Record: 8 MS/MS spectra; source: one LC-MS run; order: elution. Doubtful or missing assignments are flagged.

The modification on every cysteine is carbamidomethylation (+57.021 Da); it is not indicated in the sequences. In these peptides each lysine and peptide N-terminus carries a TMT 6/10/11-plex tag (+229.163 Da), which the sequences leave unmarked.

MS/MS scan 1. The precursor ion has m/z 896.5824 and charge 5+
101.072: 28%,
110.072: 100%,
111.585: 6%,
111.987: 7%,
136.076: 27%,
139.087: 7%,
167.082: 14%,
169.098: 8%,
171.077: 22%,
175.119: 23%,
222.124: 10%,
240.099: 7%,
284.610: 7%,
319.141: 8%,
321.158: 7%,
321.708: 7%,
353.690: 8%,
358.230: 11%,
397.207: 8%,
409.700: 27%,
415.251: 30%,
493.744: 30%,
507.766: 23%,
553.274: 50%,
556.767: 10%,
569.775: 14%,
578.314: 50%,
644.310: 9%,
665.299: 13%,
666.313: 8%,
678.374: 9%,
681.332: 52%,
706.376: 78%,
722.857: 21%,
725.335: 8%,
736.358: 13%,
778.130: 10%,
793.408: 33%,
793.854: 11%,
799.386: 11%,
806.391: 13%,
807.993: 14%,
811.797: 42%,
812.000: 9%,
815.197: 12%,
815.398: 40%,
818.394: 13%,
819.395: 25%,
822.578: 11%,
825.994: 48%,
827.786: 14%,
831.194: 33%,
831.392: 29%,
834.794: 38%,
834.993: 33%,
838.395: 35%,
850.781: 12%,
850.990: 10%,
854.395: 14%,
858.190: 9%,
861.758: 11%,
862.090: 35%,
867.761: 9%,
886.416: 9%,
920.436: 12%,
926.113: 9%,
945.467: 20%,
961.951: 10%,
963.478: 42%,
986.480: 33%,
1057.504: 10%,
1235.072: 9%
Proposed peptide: QGYQSTS(ph)PALS(ph)PT(ph)HQNSHYRPSPPHTS(ph)PAHQGASYR, unlikely, 30%; else QGYQST(ph)SPALS(ph)PT(ph)HQNSHYRPSPPHTS(ph)PAHQGASYR, unlikely, 10%; else QGYQSTS(ph)PALS(ph)PT(ph)HQNSHYRPS(ph)PPHTSPAHQGASYR, unlikely, 10%; else QGYQSTS(ph)PALS(ph)PT(ph)HQNS(ph)HYRPSPPHTSPAHQGASYR, unlikely, 10%
The site of the modification is ambiguous.
Ion assignments for the first candidate: imm Q = 101.07 | imm H = 110.07 | imm Y = 136.08 | int. PA = 169.10 | y1 = 175.12 | y2-NH3 = 321.16 | b1 = 358.23 | y7^2+ = 409.70 | b2 = 415.25 | y9^2+ = 493.74 | y5 = 553.27 | b3 = 578.31 | y6 = 681.33 | b4 = 706.38 | b5 = 793.41 | y7 = 818.39 | b7-H3PO4 = 963.48 | y9 = 986.48

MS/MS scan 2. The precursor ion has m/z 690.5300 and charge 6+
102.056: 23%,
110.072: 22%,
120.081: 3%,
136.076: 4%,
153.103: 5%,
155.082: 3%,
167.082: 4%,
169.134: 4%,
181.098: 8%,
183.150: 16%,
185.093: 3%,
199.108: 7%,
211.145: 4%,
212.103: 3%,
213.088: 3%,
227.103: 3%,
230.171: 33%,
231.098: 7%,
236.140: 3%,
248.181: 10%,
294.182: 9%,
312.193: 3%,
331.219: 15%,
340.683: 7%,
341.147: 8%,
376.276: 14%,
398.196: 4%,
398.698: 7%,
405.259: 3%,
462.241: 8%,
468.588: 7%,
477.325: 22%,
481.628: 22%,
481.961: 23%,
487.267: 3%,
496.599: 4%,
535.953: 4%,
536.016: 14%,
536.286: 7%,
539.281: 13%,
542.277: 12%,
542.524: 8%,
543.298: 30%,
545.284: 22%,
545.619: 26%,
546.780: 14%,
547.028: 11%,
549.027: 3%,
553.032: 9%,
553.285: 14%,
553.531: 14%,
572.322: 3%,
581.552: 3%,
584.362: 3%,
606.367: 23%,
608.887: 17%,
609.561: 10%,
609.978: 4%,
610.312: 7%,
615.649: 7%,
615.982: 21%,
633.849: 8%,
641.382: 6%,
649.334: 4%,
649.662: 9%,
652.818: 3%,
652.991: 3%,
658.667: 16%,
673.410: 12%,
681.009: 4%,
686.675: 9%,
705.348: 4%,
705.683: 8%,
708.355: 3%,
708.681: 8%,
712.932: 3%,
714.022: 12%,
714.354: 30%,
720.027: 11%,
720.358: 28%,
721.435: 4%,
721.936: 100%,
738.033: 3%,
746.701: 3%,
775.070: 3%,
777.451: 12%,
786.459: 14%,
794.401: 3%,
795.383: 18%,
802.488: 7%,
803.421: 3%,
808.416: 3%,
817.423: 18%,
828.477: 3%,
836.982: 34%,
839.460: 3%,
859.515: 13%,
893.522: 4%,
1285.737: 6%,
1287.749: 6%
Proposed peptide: TPN(deam)HDGGKHT(ph)EPNETTPLTEPEKGPVETK, probable, 90%
Intensity explained: 49%
Ion assignments: imm E = 102.06 | imm H = 110.07 | intact tag = 230.17 | int. TPL-H2O = 294.18 | int. TPL = 312.19 | b1 = 331.22 | b4^2+ = 340.68 | int. EPN = 341.15 | y1 = 376.28 | b5^2+ = 398.20 | b9^3+ = 468.59 | y2 = 477.33 | y9^3+ = 481.63 | y9^3+ M+1 = 481.96 | b3 = 543.30 | int. PEK = 584.36 | y3 = 606.37 | y7^2+ = 608.89 | b8^2+ = 633.85 | int. PEKG = 641.38 | y8^2+ = 673.41 | y9-H2O^2+ = 712.93 | y9^2+ = 721.94 | y10-H2O^2+ = 777.45 | y10^2+ = 786.46 | b5 = 795.38 | y5 = 802.49 | b11-H3PO4^2+ = 808.42 | y11-NH3^2+ = 828.48 | y11^2+ = 836.98 | y6 = 859.52 | y12^2+ = 893.52

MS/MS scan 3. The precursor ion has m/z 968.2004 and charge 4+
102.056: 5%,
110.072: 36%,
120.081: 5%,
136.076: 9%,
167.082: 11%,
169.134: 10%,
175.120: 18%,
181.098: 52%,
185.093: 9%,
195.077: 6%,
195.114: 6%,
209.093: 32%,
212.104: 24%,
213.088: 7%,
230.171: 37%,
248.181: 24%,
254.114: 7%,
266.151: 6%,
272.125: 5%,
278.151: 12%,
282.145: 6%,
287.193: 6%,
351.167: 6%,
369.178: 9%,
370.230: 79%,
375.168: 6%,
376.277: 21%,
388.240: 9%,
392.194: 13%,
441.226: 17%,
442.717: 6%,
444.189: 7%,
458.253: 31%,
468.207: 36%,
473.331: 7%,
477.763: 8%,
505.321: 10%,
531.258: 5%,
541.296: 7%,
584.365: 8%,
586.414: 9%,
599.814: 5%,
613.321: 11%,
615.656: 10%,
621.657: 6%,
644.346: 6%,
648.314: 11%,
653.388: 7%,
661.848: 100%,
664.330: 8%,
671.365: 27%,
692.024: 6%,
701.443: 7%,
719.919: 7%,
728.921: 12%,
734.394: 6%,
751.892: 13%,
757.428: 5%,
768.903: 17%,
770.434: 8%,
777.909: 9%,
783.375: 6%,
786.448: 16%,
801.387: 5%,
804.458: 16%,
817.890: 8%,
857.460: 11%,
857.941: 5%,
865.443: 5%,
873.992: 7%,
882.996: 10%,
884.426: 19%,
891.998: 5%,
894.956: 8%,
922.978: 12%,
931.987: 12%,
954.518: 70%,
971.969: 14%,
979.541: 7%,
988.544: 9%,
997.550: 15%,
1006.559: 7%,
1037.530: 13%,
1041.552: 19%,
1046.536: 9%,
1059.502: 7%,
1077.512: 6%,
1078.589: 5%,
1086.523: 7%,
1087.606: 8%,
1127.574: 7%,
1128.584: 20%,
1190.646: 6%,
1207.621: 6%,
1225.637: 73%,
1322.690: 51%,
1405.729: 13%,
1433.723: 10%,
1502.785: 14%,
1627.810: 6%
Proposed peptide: GT(ph)PVHT(ph)PKESPAGT(ph)PNPT(ph)PPSSPSVGGVPWR, possible, 55%; else GT(ph)PVHT(ph)PKES(ph)PAGTPNPT(ph)PPSSPSVGGVPWR, unlikely, 35%
The site of the modification is ambiguous.
Ion assignments for the first candidate: imm E = 102.06 | imm H = 110.07 | int. SP-H2O = 167.08 | y1 = 175.12 | int. SP = 185.09 | int. PP = 195.11 | int. PN = 212.10 | intact tag = 230.17 | int. PSS-H2O = 254.11 | int. PSS = 272.13 | int. PPS = 282.15 | b1 = 287.19 | int. PPSS = 369.18 | b2-H3PO4 = 370.23 | b5-H2O^2+ = 392.19 | y3-NH3 = 441.23 | b6-H3PO4^2+ = 442.72 | y3 = 458.25 | b2 = 468.21 | y9^2+ = 477.76 | int. PKE = 584.37 | y12^2+ = 613.32 | y13^2+ = 661.85 | b4 = 664.33 | y6 = 671.37 | b9-H3PO4^2+ = 734.39 | y15-H3PO4^2+ = 751.89 | y7 = 770.43 | b10-H3PO4^2+ = 777.91 | b5 = 801.39 | b10-H2O^2+ = 817.89 | y8 = 857.46 | b6-H3PO4 = 884.43 | y9 = 954.52 | y10 = 1041.55 | b16-H3PO4^2+ = 1086.52 | y11 = 1128.58 | y12-H2O = 1207.62 | y12 = 1225.64 | y13 = 1322.69 | y14-H3PO4 = 1405.73 | y15-H3PO4 = 1502.79

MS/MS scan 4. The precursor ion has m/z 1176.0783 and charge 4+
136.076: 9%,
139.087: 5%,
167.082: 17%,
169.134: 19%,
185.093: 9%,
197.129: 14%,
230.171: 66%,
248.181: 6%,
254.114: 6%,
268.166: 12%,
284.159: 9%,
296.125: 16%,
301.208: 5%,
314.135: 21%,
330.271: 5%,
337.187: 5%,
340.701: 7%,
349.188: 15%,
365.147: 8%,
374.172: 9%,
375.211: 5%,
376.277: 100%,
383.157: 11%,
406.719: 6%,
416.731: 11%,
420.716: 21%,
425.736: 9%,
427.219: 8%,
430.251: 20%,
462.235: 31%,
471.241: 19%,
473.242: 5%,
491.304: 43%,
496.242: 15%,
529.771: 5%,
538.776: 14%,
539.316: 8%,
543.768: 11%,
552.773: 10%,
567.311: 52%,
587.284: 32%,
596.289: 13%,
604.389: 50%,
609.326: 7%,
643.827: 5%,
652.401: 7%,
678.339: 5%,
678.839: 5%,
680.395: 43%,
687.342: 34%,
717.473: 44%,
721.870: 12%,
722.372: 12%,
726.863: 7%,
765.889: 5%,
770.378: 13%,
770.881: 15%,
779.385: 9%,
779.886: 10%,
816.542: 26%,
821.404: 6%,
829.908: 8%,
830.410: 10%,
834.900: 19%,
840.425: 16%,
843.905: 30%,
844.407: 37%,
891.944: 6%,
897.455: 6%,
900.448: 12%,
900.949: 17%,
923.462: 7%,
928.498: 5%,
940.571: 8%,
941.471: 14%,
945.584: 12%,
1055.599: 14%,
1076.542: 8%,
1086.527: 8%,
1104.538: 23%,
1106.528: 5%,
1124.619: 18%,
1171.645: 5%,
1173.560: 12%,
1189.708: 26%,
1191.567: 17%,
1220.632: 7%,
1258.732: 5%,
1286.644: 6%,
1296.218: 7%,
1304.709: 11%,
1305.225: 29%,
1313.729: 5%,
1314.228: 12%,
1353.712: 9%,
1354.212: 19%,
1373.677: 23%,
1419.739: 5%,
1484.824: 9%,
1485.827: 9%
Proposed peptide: AEHICTYSLS(ph)PSELPVASVEKDS(ph)PES(ph)PFEVIIDK, likely, 75%; else AEHICTYSLS(ph)PSELPVAS(ph)VEKDSPES(ph)PFEVIIDK, unlikely, 15%; else AEHICTYS(ph)LSPSELPVASVEKDS(ph)PES(ph)PFEVIIDK, unlikely, 5%
The site of the modification is ambiguous.
Ion assignments for the first candidate: imm Y = 136.08 | int. PS-H2O = 167.08 | int. PV-CO = 169.13 | int. PS = 185.09 | int. PV = 197.13 | intact tag = 230.17 | int. PVA = 268.17 | b3^2+ = 284.16 | int. PSE-H2O = 296.13 | b1 = 301.21 | int. PSE = 314.14 | b4^2+ = 340.70 | int. PFE = 374.17 | y1 = 376.28 | b5^2+ = 420.72 | int. PSEL = 427.22 | b2 = 430.25 | b6-H2O^2+ = 462.24 | b6^2+ = 471.24 | int. PFEV = 473.24 | y2 = 491.30 | a3 = 539.32 | b7-H2O^2+ = 543.77 | b7^2+ = 552.77 | b3 = 567.31 | b8-H2O^2+ = 587.28 | b8^2+ = 596.29 | y3 = 604.39 | b9-H2O^2+ = 643.83 | a4 = 652.40 | b4 = 680.40 | b10-H3PO4^2+ = 687.34 | y4 = 717.47 | b12-H3PO4^2+ = 779.39 | b12-H3PO4^2+ M+1 = 779.89 | y5 = 816.54 | b5 = 840.43 | b13-H3PO4^2+ = 843.91 | b13-H3PO4^2+ M+1 = 844.41 | b14-H3PO4^2+ = 900.45 | b14-H3PO4^2+ M+1 = 900.95 | b6-H2O = 923.46 | b6 = 941.47 | y6 = 945.58 | a7 = 1076.54 | b7-H2O = 1086.53 | b7 = 1104.54 | b8-H2O = 1173.56 | y8 = 1189.71 | b8 = 1191.57 | y9-H3PO4 = 1258.73 | b9-H2O = 1286.64 | y20-H3PO4^2+ = 1353.71 | y20-H3PO4^2+ M+1 = 1354.21 | b10-H3PO4 = 1373.68 | y11-H3PO4 = 1484.82 | y11-H3PO4 M+1 = 1485.83

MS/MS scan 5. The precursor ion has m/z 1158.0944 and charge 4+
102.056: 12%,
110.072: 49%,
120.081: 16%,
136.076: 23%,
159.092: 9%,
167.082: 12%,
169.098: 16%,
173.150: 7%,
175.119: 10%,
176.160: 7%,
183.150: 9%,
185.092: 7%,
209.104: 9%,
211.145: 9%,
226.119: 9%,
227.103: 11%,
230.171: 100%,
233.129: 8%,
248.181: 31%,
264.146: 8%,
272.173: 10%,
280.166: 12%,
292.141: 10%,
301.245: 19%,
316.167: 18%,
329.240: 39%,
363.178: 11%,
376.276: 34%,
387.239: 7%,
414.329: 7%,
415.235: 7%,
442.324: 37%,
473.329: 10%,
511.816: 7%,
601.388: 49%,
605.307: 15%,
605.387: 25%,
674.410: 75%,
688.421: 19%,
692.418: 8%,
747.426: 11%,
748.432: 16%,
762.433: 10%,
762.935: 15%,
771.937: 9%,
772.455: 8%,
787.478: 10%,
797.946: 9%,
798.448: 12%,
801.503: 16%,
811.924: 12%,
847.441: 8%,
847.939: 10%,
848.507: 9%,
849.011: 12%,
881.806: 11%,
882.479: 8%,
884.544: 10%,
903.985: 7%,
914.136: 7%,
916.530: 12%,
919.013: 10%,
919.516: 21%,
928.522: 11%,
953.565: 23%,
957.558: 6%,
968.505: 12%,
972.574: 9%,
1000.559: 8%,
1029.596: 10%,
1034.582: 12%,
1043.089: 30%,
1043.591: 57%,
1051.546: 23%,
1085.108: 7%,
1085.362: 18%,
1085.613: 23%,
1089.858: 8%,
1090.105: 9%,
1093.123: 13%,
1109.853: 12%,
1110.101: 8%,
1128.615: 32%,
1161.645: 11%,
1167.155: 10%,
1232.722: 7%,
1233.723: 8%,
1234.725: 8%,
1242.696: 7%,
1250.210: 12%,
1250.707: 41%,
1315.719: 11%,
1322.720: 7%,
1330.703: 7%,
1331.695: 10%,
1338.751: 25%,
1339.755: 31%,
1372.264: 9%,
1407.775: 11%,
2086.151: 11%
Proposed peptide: VLYS(ph)PIS(ph)PLS(ph)PGHALEPAFVPYEKPLPDDISPQK, likely, 75%
Ion assignments: imm E = 102.06 | imm H = 110.07 | imm F = 120.08 | imm Y = 136.08 | intact tag = 230.17 | int. PGH = 292.14 | a1 = 301.25 | int. PAF = 316.17 | b1 = 329.24 | int. PGHA = 363.18 | y1 = 376.28 | a2 = 414.33 | int. PAFV = 415.24 | b2 = 442.32 | y3 = 601.39 | int. PGHALE = 605.31 | b3 = 605.39 | b4-H3PO4 = 674.41 | y4 = 688.42 | int. PYEK = 747.43 | y5 = 801.50 | y11^2+ = 848.51 | y11^2+ M+1 = 849.01 | b6-H3PO4 = 884.54 | y6 = 916.53 | int. PYEKPL = 957.56 | y14-NH3^2+ = 1034.58 | y14^2+ = 1043.09 | y14^2+ M+1 = 1043.59 | b7-H3PO4 = 1051.55 | y8 = 1128.62 | y18^2+ = 1250.21 | y10 = 1338.75 | y10 M+1 = 1339.76

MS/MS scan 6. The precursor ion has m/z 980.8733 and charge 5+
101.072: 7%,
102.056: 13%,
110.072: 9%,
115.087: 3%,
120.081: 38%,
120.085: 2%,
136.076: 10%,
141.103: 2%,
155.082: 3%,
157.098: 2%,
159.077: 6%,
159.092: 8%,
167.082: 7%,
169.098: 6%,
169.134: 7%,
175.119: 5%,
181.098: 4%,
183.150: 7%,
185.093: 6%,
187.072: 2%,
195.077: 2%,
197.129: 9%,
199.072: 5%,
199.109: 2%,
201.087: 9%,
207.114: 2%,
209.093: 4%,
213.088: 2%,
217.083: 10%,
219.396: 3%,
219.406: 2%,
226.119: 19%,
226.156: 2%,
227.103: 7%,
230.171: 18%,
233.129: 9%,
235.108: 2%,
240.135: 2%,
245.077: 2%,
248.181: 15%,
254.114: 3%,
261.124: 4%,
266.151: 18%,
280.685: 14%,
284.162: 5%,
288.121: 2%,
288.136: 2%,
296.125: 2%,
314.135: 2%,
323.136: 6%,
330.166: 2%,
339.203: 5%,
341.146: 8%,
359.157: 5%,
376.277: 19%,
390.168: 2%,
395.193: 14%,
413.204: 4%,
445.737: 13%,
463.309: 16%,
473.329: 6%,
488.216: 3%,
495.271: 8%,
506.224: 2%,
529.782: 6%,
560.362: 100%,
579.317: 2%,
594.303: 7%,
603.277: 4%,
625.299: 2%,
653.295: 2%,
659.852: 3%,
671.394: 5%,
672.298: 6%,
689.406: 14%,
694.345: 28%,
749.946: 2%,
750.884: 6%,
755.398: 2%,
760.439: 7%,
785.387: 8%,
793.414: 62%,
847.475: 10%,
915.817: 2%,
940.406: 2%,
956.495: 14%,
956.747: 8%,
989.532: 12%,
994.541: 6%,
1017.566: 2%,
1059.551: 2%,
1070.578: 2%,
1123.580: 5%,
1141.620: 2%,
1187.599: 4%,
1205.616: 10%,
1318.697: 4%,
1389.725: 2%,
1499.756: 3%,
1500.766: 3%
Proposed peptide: FAMDVPVSELAETDENSDPQIIS(ph)PYENVPSSSFFSAEPSK isolated at M+1, possible, 45%; else FAMDVPVSELAETDENS(ph)DPQIISPYENVPSSSFFSAEPSK isolated at M+1, unlikely, 10%; else FAMDVPVSELAETDENSDPQIISPY(ph)ENVPSSSFFSAEPSK isolated at M+1, unlikely, 10%; else FAMDVPVSELAET(ph)DENSDPQIISPYENVPSSSFFSAEPSK isolated at M+1, unlikely, 10%
The site of the modification is ambiguous.
Ion assignments for the first candidate: imm Q = 101.07 | imm E = 102.06 | imm F = 120.08 | imm Y = 136.08 | int. PS-CO = 157.10 | int. SA = 159.08 | int. PS-H2O = 167.08 | int. VP-CO = 169.13 | int. PS = 185.09 | int. VP = 197.13 | int. SE-H2O = 199.07 | int. EP-CO = 199.11 | int. AE = 201.09 | int. SF-CO = 207.11 | int. EP-H2O = 209.09 | int. DP = 213.09 | int. SE = 217.08 | int. PQ = 226.12 | int. EP = 227.10 | intact tag = 230.17 | int. PY-CO = 233.13 | int. SF = 235.11 | int. DE = 245.08 | int. PY = 261.12 | int. PVS-H2O = 266.15 | y3^2+ = 280.69 | int. PVS = 284.16 | int. SAE = 288.12 | int. EPS-H2O = 296.13 | int. EPS = 314.14 | int. SEL = 330.17 | int. PQI = 339.20 | int. DPQ = 341.15 | int. PSSS = 359.16 | y1 = 376.28 | int. PYE = 390.17 | int. PVSE = 413.20 | y2 = 463.31 | int. YENV = 506.22 | y3 = 560.36 | b3 = 579.32 | int. PYENV = 603.28 | int. PSSSFF = 653.30 | y4-H2O = 671.39 | y4 = 689.41 | b4 = 694.35 | y5 = 760.44 | b5 = 793.41 | y6 = 847.48 | b7 = 989.53 | y7 = 994.54 | y8 = 1141.62 | b9-H2O = 1187.60 | b9 = 1205.62 | b10 = 1318.70 | b11 = 1389.73 | y12 = 1499.76 | b12-H2O = 1500.77

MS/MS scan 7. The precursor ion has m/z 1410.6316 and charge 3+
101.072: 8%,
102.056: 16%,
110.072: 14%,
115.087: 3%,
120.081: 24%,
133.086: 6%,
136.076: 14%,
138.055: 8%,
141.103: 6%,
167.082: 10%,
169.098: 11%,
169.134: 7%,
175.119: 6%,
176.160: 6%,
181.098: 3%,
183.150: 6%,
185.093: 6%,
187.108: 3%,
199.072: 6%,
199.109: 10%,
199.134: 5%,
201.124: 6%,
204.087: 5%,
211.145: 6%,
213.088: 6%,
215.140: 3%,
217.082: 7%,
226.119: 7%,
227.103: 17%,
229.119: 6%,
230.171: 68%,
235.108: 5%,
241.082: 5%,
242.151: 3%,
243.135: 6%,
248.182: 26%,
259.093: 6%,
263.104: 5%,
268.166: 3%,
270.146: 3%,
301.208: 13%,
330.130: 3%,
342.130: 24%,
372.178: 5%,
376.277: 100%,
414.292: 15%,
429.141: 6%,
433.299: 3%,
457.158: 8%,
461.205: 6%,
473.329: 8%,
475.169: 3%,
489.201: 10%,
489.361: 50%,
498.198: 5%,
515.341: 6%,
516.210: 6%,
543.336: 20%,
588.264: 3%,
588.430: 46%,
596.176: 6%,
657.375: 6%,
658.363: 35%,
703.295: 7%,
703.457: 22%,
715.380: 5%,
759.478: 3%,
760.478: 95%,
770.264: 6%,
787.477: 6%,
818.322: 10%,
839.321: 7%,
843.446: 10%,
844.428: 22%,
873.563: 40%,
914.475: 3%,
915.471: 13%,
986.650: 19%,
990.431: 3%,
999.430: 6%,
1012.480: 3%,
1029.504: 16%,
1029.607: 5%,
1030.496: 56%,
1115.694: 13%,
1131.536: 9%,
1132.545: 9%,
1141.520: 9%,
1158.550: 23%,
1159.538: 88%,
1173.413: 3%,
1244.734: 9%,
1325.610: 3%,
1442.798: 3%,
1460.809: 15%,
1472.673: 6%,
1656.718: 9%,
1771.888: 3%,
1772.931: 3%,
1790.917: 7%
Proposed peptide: ALEN(deam)GEADEPS(ph)FSDPEDFVDDVS(ph)EEELLGDVLK isolated at M+1, probable, 90%
Intensity explained: 71%
Ion assignments: imm E = 102.06 | imm F = 120.08 | int. DP-CO = 185.09 | int. EP-CO = 199.11 | int. DP = 213.09 | int. LE-CO = 215.14 | int. EP = 227.10 | intact tag = 230.17 | int. FS = 235.11 | int. EE-H2O = 241.08 | int. LE = 243.14 | int. EE = 259.09 | int. DF = 263.10 | b1 = 301.21 | int. VDD = 330.13 | int. DEP = 342.13 | int. EEL = 372.18 | y1 = 376.28 | b2 = 414.29 | int. DPED = 457.16 | int. PEDF = 489.20 | y2 = 489.36 | a3 = 515.34 | b3 = 543.34 | int. PEDFV = 588.26 | y3 = 588.43 | b4 = 658.36 | int. PEDFVD = 703.30 | y4 = 703.46 | b5 = 715.38 | y5 = 760.48 | b6 = 844.43 | y6 = 873.56 | b7 = 915.47 | y7 = 986.65 | b8-H2O = 1012.48 | b8 = 1030.50 | y8 = 1115.69 | a9 = 1131.54 | a9 M+1 = 1132.55 | b9-H2O = 1141.52 | b9 = 1159.54 | y9 = 1244.73 | b11-H3PO4 = 1325.61 | y11-H3PO4 = 1442.80 | b12-H3PO4 = 1472.67

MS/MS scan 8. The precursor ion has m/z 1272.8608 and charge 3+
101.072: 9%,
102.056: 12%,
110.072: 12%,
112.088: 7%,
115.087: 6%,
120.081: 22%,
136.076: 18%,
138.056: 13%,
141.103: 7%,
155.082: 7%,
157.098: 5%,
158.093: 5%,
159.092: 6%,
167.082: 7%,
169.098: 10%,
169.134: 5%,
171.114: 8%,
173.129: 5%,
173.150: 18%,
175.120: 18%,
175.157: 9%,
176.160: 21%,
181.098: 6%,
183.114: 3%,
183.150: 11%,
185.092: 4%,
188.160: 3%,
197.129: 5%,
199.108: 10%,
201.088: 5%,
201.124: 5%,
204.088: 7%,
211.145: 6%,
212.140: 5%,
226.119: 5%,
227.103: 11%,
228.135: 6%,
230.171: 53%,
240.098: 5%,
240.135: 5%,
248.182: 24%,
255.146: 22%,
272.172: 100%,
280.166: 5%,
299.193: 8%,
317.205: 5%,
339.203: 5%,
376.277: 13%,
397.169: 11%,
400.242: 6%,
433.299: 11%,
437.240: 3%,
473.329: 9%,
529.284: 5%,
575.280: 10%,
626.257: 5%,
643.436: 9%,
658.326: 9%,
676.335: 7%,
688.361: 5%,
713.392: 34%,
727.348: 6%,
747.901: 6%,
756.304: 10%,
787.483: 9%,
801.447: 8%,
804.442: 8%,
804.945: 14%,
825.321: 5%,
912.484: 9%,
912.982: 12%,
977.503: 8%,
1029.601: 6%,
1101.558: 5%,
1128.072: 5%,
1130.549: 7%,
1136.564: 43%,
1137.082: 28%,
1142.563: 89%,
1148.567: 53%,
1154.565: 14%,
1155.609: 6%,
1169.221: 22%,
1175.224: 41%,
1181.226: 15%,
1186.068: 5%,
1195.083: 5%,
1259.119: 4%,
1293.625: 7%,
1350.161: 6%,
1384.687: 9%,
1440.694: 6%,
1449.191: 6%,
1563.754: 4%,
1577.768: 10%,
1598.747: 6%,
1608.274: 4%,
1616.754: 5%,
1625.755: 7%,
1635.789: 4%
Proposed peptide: ST(ph)EES(ph)LS(ph)EDAFTESELS(ph)PIREELLSSEPR, possible, 45%; else S(ph)TEES(ph)LS(ph)EDAFTESELS(ph)PIREELLSSEPR, unlikely, 25%; else ST(ph)EES(ph)LSEDAFT(ph)ESELS(ph)PIREELLSSEPR, unlikely, 5%; else S(ph)TEES(ph)LSEDAFT(ph)ESELS(ph)PIREELLSSEPR, unlikely, 5%
The site of the modification is ambiguous.
Ion assignments for the first candidate: imm E = 102.06 | imm R-NH3 = 112.09 | imm F = 120.08 | y1-NH3 = 158.09 | y1 = 175.12 | intact tag = 230.17 | y2-NH3 = 255.15 | y2 = 272.17 | b1 = 317.21 | b2-H3PO4 = 400.24 | b3-H3PO4 = 529.28 | y5 = 575.28 | b4-H3PO4 = 658.33 | y6 = 688.36 | y12^2+ = 713.39 | y13-H3PO4^2+ = 747.90 | b4 = 756.30 | y7 = 801.45 | y14-H3PO4^2+ = 804.44 | y14-H3PO4^2+ M+1 = 804.95 | b5-H3PO4 = 825.32 | y8-H2O = 912.48

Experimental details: The biological source of the sample is Mus musculus. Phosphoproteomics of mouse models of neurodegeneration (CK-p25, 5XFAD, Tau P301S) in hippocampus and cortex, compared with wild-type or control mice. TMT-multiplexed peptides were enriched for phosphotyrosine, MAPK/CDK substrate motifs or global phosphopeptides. Experimental condition: method: TMT labelled, phosphopeptide enrichment, LC-MS/MS. Proteins were cut into peptides with trypsin. These are HCD spectra.